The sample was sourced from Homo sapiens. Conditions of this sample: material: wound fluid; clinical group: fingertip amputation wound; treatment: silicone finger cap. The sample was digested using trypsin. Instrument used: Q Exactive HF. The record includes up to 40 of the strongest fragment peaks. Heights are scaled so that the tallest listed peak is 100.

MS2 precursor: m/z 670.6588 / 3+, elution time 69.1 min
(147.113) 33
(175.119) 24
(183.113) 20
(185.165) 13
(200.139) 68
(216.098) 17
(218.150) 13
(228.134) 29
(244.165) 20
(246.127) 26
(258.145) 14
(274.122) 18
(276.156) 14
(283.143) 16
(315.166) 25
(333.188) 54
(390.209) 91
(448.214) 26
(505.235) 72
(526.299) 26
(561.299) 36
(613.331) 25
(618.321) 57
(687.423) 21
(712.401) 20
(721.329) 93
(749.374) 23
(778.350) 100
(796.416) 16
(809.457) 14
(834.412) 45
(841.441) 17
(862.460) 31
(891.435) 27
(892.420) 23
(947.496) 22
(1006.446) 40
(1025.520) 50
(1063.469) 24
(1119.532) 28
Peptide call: NLNEK[Carbamidomethyl]DYELLC[Carbamidomethyl]LDGTR (speculative, 20%); NLNEKD[Carbamidomethyl]YELLC[Carbamidomethyl]LDGTR (speculative, 15%); NLNE[Carbamidomethyl]KDYELLC[Carbamidomethyl]LDGTR (speculative, 10%); NLNEKDYE[Carbamidomethyl]LLC[Carbamidomethyl]LDGTR (speculative, 10%)
Positional isomers that this scan does not fully resolve.
Measured neutral mass: 2008.955 Da
What each peak is (top candidate): y1 (175.119), y3 (333.188), y4 (448.214), y5 (561.299), y6 (721.329), y7 (834.412), y8 (947.496), b2 (228.134), b8 (1063.469), y4-NH3^2 (216.098), a2 (200.139)